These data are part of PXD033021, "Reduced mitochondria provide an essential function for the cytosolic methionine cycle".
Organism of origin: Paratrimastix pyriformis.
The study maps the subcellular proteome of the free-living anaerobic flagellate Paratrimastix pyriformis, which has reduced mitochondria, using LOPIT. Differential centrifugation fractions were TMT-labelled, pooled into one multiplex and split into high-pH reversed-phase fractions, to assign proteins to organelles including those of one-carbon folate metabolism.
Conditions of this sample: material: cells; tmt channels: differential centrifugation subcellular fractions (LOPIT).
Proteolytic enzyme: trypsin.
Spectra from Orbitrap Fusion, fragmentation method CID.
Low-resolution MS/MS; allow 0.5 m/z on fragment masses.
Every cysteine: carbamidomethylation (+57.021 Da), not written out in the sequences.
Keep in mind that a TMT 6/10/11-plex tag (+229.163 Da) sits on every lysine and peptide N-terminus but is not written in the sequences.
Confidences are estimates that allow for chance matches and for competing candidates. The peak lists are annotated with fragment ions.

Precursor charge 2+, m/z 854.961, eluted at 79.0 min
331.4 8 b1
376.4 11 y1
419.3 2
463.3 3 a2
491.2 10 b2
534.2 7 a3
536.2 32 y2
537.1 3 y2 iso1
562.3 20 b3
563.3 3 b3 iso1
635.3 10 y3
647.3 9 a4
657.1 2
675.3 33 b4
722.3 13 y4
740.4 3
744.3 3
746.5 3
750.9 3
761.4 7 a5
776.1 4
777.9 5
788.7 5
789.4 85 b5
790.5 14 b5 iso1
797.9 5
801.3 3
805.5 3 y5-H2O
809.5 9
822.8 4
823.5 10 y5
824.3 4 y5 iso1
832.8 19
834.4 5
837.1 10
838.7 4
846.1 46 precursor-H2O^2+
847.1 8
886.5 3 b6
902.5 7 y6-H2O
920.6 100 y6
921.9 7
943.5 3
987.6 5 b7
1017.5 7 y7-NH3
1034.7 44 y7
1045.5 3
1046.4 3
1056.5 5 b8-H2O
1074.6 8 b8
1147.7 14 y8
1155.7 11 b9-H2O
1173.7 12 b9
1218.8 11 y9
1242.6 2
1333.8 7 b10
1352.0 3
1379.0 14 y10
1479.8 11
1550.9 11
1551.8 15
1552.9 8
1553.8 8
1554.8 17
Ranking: {"TCALNPTSVCK": "99%"}
Mods: only the fixed ones | Theoretical neutral mass: 1707.9054 Da | Bonds covered: 10 of 10 | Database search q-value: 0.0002 | Protein: DENN (AEX-3) domain (PAPYR_1368, A0ABQ8UUY3) | Species: Paratrimastix pyriformis | Residues whose order the peaks leave open: none